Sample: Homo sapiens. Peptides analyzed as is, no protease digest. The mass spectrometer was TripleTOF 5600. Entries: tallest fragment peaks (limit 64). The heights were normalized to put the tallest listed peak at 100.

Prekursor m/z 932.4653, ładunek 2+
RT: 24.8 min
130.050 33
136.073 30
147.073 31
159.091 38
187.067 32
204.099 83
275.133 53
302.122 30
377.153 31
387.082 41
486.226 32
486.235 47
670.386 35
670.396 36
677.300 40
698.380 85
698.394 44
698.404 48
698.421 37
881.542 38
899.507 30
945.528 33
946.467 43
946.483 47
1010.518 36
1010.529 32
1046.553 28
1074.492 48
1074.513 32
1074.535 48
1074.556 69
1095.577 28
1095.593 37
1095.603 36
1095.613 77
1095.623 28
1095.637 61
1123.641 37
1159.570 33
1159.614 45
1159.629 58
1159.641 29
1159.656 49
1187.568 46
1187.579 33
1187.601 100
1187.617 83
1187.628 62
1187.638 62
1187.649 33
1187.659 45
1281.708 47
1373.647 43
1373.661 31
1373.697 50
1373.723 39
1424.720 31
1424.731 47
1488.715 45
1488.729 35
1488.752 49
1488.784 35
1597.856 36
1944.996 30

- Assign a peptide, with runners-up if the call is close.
  VDDRLVTM[Oxidation]QIWDTAGQ
Chance of being right: 0.99

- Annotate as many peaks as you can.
  130.050 → y1-NH3
147.073 → y1
159.091 → immonium W
187.067 → y2-NH3
204.099 → y2
275.133 → y3
377.153 → internal TM[Oxidation]Q
486.235 → b4
670.386 → a6
677.300 → y6
698.380 → b6
946.467 → b8
1010.529 → b9-CH4SO
1074.535 → b9
1159.614 → a10
1187.601 → b10
1373.697 → b11
1424.720 → b12-CH4SO
1488.715 → b12

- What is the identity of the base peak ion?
  That peak, m/z 1187.601, is b10: the first 10 residues (VDDRLVTMQI), charge 1+.

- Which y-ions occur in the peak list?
  y1, y2, y3 and y6.